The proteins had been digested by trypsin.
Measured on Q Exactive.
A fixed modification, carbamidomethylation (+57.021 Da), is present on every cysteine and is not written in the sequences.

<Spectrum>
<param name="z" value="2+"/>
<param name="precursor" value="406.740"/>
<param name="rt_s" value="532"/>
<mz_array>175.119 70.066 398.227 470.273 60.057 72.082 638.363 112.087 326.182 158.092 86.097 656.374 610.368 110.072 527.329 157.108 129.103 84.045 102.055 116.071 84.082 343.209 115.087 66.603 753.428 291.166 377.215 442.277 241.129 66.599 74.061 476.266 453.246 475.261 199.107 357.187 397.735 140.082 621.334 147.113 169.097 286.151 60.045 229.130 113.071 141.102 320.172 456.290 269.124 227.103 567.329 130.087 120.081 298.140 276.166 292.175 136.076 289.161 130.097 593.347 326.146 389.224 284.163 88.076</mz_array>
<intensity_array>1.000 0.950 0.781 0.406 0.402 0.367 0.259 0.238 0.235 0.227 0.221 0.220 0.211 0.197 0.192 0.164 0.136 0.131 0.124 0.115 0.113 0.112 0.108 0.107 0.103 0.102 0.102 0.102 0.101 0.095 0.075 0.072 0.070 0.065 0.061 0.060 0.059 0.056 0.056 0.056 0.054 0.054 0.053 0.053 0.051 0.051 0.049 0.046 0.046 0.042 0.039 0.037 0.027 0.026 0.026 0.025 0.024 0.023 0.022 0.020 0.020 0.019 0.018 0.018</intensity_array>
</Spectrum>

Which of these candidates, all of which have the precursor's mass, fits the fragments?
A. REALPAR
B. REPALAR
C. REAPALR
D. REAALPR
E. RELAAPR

REALPAR, listed as A. How many b and y ions does each candidate match? 11 for A, 7 for B, 7 for C, 7 for D and 7 for E.

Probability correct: 99%
Peak annotations:
ion	m/z
y1 +R	175.12
y3 +PA	343.21
y4 +L	456.29
y5 +A	527.33
y6 +E	656.37
b2 +RE	286.15
b3 +A	357.19
b4 +L	470.27
b5 +P	567.33
b5^2	284.16
b6 +A	638.36
y1-H2O	157.11
y1-NH3	158.09
y2-NH3	229.13
y3-NH3	326.18
y6-NH3^2	320.17
b2-NH3	269.12
b4-NH3	453.25
b6-NH3	621.33
a4	442.28
a6	610.37
p-H2O^2	397.74
p-NH3^2	398.23
internal-PA-CO	141.10
internal-PA	169.10
imm(P)	70.07
imm(E-H2O)	84.05
imm(L/I)	86.10
imm(E)	102.06
imm(R-NH3)	112.09